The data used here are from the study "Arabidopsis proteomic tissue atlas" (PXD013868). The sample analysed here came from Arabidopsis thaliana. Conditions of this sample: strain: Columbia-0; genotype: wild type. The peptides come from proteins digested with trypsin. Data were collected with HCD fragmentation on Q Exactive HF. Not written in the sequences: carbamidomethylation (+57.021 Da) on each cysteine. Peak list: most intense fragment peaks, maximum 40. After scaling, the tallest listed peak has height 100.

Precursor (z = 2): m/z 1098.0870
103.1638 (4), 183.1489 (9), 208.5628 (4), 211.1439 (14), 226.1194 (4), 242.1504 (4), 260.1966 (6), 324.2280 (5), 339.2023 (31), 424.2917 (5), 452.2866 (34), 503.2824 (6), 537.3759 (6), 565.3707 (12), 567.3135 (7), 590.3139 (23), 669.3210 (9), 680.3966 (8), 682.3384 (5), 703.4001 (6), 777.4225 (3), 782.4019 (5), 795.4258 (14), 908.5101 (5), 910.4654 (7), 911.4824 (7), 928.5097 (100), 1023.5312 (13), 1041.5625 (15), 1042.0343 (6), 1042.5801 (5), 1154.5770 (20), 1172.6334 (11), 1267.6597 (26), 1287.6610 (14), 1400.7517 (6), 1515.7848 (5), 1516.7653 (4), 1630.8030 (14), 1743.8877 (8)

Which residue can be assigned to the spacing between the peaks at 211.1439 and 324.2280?
The observed gap, 113.0841, agrees with the residue mass of leucine or isoleucine (L/I), 113.0841.

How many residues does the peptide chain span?
Number of residues: 19.

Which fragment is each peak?
183.1489 is a2, 211.1439 is b2, 226.1194 is internal PQ, 242.1504 is internal LQ, 260.1966 is y2, 324.2280 is b3, 339.2023 is internal PLQ, 424.2917 is a4, 452.2866 is b4, 503.2824 is y4, 537.3759 is a5, 565.3707 is b5, 567.3135 is internal PLQID, 590.3139 is y5, 669.3210 is internal PQISNE, 680.3966 is b6, 682.3384 is internal PLQIDD, 703.4001 is y6, 795.4258 is b7, 908.5101 is b8, 911.4824 is y8-NH3, 928.5097 is y8, 1023.5312 is b9, 1154.5770 is b10, 1172.6334 is y10, 1267.6597 is b11, 1287.6610 is y11, 1400.7517 is y12, 1515.7848 is y13, 1630.8030 is y14, 1743.8877 is y15

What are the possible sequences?
IPLQIDDLDMIPQISNEIK - near certain, 98%

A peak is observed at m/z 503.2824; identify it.
m/z 503.2824, ion y4, the last 4 residues (NEIK), charge 1+.